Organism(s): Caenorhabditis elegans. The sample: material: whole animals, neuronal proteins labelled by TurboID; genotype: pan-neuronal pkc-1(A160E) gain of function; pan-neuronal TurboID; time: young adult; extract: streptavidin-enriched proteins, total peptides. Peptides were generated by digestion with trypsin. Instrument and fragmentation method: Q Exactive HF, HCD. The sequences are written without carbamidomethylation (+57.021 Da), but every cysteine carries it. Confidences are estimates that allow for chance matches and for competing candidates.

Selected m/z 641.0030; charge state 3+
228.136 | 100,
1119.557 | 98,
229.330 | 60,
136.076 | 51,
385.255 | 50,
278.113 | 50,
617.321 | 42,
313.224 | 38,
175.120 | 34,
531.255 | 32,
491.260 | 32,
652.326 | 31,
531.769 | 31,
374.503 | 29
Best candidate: LGGLNYAIGSEAFNKPNR (confidence 60%); alternatively something unlisted (confidence 40%)
Measured neutral mass: 1919.987 Da
Explained peaks: {"Imm-Y": 136.08, "y(1)": 175.12, "b(3)": 228.14, "int(NY)": 278.11, "y(9)++": 531.77, "y(10)": 1119.56}